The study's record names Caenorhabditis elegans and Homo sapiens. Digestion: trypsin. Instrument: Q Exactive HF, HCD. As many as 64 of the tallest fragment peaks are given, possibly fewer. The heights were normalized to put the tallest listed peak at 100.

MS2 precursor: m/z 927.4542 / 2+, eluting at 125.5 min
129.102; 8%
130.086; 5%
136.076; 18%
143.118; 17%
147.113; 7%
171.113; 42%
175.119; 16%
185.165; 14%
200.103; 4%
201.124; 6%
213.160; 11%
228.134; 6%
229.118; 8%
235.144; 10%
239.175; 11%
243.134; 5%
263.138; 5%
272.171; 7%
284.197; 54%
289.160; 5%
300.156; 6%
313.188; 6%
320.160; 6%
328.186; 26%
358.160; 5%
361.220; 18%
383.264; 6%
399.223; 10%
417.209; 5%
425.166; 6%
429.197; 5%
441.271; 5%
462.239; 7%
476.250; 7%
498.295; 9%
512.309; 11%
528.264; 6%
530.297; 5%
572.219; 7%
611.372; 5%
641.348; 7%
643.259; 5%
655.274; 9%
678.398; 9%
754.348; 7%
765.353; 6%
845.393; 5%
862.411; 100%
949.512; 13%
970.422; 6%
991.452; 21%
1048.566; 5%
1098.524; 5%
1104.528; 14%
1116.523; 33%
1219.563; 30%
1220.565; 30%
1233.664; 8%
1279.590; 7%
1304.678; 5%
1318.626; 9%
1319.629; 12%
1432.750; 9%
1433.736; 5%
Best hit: YVGAALYPPDDMVVTDK, strong
Calculated mass: 1852.8917 Da
Intensity explained: 14%
Source protein: NADH dehydrogenase [ubiquinone] 1 alpha subcomplex assembly factor 3 (nuaf-3, Q93931)
Residues: 177-193
Protein's organism: Caenorhabditis elegans
Order taken from the database: Y1-V2, P8-D16
Interpreted peaks:
129.10,y1-H2O
130.09,y1-NH3
136.08,immonium Y
147.11,y1
235.14,a2
263.14,b2
320.16,b3
462.24,b5
1098.52,y10-H2O
1116.52,y10
1279.59,y11